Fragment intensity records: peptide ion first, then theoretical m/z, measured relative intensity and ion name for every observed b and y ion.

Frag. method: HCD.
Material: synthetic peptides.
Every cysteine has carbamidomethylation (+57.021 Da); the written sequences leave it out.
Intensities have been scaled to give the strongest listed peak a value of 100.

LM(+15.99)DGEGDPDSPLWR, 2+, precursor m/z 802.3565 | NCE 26
(175.119 7%) = y1
(261.127 22%) = b2
(361.198 6%) = y2
(376.154 12%) = b3
(433.175 5%) = b4
(474.282 1%) = y3
(562.218 14%) = b5
(571.335 20%) = y4
(619.239 3%) = b6
(658.367 24%) = y5
(672.297 1%) = y12^2
(734.266 31%) = b7
(745.814 9%) = y13^2
(773.394 3%) = y6
(870.447 100%) = y7
(946.346 3%) = b9
(985.474 11%) = y8
(1033.378 5%) = b10
(1042.495 36%) = y9
(1171.538 6%) = y10
(1228.559 11%) = y11
(1243.515 1%) = b12
(1343.586 34%) = y12
(1429.594 1%) = b13

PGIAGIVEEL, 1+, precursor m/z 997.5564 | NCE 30
(132.102 4%) = y1
(155.081 18%) = b2
(268.166 44%) = b3
(339.203 41%) = b4
(390.187 5%) = y3
(396.224 87%) = b5
(509.308 100%) = b6
(608.377 51%) = b7
(730.398 5%) = y7
(737.419 24%) = b8
(866.462 24%) = b9

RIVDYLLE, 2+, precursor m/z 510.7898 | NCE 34
(148.060 40%) = y1
(261.145 27%) = y2
(369.261 2%) = b3
(484.288 42%) = b4
(647.351 73%) = b5
(760.435 100%) = b6
(873.519 21%) = b7

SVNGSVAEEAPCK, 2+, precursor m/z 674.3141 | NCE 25
(147.113 6%) = y1
(187.108 33%) = b2
(301.151 14%) = b3
(307.143 4%) = y2
(358.172 13%) = b4
(404.196 71%) = y3
(445.204 8%) = b5
(475.233 26%) = y4
(544.273 5%) = b6
(581.264 40%) = y11^2
(604.276 18%) = y5
(615.310 3%) = b7
(630.798 2%) = y12^2
(733.319 32%) = y6
(744.352 3%) = b8
(804.356 100%) = y7
(873.395 5%) = b9
(903.424 43%) = y8
(944.432 8%) = b10
(990.456 22%) = y9
(1047.478 38%) = y10
(1161.521 52%) = y11
(1201.515 1%) = b12

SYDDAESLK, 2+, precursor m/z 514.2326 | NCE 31
(147.113 6%) = y1
(251.103 17%) = b2
(260.197 5%) = y2
(347.229 14%) = y3
(366.130 3%) = b3
(470.717 2%) = y8^2
(476.271 6%) = y4
(547.309 15%) = y5
(662.336 21%) = y6
(777.362 100%) = y7
(940.426 6%) = y8

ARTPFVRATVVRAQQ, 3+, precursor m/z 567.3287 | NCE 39
(147.076 47%) = y1
(213.627 2%) = b4^2
(228.146 36%) = b2
(275.135 3%) = y2
(329.193 26%) = b3
(336.695 5%) = b6^2
(346.172 7%) = y3
(414.746 32%) = b7^2
(450.264 6%) = b8^2
(500.788 13%) = b9^2
(502.273 13%) = y4
(514.802 10%) = y9^2
(550.322 48%) = b10^2
(564.336 16%) = y10^2
(573.314 85%) = b5
(599.856 34%) = b11^2
(601.342 39%) = y5
(637.870 21%) = y11^2
(672.383 28%) = b6
(686.396 100%) = y12^2
(700.410 32%) = y6
(713.425 17%) = b13^2
(736.920 52%) = y13^2
(801.458 33%) = y7
(828.484 3%) = b7
(872.495 47%) = y8